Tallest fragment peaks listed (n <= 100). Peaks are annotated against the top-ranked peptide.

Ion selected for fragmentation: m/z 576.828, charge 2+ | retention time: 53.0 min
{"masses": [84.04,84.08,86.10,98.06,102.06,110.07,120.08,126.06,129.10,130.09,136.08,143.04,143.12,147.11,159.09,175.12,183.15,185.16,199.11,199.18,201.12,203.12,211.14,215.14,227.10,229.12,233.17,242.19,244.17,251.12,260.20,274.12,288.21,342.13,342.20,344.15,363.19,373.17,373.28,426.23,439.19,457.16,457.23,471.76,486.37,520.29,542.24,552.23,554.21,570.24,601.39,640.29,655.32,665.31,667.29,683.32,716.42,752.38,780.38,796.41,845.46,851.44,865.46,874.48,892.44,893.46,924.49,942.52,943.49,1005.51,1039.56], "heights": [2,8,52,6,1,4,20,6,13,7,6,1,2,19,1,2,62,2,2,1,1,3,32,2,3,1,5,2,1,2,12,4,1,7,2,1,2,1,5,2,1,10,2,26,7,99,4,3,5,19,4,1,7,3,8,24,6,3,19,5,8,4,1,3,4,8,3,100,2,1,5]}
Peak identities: 147.11 = y1+, 260.20 = y2+, 373.28 = y3+, 486.37 = y4+, 601.39 = y5+, 716.42 = y6+, 845.46 = y7+, 942.52 = y8+, 471.76 = y8++, 520.29 = y9++, 211.14 = b2+, 667.29 = b6+, 780.38 = b7+, 893.46 = b8+, 129.10 = y1-H2O+, 130.09 = y1-NH3+, 242.19 = y2-H2O+, 183.15 = a2+, 865.46 = a8+, 199.11 = int PE-CO, 201.12 = int DL-CO, 227.10 = int PE, 229.12 = int DL, 342.13 = int PED, 342.20 = int DLI, 344.15 = int DDL, 439.19 = int PPED, 457.16 = int PEDD, 457.23 = int DDLI, 554.21 = int PPEDD, 570.24 = int PEDDL, 683.32 = int PEDDLI, 84.04 = imm. E-H2O, 84.08 = imm. K-NH3, 86.10 = imm. L/I, 102.06 = imm. E
Peptide: LPPEDDLIIK - 99%
Share of listed intensity explained: 83%
Cleavages seen: 9 of 9
Observed mass: 1151.641 Da
Order not shown by the fragments: none

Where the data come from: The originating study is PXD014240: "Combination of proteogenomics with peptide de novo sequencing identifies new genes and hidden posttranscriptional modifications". Organism: Sordaria macrospora. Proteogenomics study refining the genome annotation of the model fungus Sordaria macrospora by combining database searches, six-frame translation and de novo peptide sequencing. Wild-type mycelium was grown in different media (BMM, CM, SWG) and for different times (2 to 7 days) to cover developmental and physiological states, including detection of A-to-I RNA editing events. Digestion was done with trypsin.